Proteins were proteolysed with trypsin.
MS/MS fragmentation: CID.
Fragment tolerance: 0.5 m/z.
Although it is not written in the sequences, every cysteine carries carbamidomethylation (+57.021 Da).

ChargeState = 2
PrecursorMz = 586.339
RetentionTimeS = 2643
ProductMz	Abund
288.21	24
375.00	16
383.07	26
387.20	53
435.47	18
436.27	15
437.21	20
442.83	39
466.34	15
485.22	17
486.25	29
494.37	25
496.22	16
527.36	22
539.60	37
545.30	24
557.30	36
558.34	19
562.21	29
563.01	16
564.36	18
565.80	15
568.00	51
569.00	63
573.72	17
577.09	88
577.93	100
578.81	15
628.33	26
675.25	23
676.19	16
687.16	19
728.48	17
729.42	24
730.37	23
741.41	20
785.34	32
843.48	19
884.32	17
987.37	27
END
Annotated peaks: parent-H2O^2+ at 577.09 | y3 at 387.20 | y5 at 557.30 | b8 at 785.34 | y4 at 486.25 | y9 at 987.37 | y6 at 628.33 | y9^2+ at 494.37 | y7 at 729.42 | y2 at 288.21 | b9 at 884.32
Candidate: AIEETAAVVLR
Match confidence: very high, 99%
Modified residues: none
Calculated monoisotopic mass: 1170.6608 Da
Share of listed intensity explained: 34%
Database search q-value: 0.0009
Observed mass: 1170.663 Da
Order taken from the database: A1-I2, L10-R11